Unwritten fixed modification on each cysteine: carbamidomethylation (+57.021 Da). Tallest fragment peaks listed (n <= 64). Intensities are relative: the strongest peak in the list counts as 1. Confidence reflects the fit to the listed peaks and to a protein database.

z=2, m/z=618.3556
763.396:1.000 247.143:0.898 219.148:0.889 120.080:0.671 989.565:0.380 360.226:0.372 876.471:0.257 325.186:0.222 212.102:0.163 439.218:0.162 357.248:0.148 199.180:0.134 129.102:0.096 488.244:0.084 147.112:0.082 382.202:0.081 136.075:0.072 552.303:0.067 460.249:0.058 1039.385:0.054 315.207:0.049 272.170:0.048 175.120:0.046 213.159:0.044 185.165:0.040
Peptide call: FVLIPNIYEK - very high
Elemental formula: C61H94N12O15; Protein's organism: Caenorhabditis elegans; Neutral mass: 1234.697 Da
What each peak is: 120.080: immonium F | 129.102: y1-18 | 136.075: immonium Y | 147.112: y1 | 185.165: VL-28 internal | 212.102: PN internal | 213.159: VL internal | 219.148: a2 | 247.143: b2 | 325.186: IPN internal | 360.226: b3 | 382.202: y6^2 | 439.218: y3 | 552.303: y4 | 763.396: y6 | 876.471: y7 | 989.565: y8

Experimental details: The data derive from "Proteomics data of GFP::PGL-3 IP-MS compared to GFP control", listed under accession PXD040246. The sample was obtained from Caenorhabditis elegans. The sample was digested using trypsin. Instrument used: Orbitrap Exploris 480. Fragmentation used: HCD.